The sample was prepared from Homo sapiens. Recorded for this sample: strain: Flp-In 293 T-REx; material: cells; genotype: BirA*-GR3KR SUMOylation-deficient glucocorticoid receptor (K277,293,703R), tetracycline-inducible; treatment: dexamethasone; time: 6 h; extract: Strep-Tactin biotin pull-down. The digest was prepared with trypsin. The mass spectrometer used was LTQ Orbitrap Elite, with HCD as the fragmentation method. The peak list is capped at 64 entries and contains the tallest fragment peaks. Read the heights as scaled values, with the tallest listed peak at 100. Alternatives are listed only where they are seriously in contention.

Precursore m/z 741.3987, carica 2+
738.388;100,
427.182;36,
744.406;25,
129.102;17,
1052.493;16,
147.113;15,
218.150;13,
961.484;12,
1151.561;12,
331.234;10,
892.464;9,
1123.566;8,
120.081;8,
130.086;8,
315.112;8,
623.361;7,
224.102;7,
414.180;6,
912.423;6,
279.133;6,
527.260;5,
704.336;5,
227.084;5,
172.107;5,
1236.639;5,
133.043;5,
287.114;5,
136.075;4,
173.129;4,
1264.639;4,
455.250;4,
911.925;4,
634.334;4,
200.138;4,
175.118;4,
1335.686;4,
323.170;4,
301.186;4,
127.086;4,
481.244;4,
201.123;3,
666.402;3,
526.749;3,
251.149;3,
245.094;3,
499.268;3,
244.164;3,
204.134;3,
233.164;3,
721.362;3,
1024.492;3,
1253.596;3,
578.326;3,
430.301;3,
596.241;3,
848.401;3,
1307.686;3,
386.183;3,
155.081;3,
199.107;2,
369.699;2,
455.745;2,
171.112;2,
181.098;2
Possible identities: {"[+57.0215]-RPGAALDPGC[+57.0215]VLAK": 0.30}
Neutral mass: 1480.783 Da
Peak assignments:
127.086  int. PG-CO
129.102  y1-H2O
130.086  y1-NH3
133.043  immonium C(cam)
147.113  y1
155.081  int. PG
200.138  y2-H2O
201.123  y2-NH3
218.150  y2
315.112  int. PGC[+57.0215]
331.234  y3
369.699  b7++
414.180  int. PGC[+57.0215]V
430.301  y4
526.749  b10++
527.260  int. PGC[+57.0215]VL
623.361  b6
721.362  b7-NH3
738.388  b7
744.406  y7
892.464  b9
1024.492  a10
1052.493  b10
1123.566  a11
1151.561  b11
1264.639  b12
1307.686  a13
1335.686  b13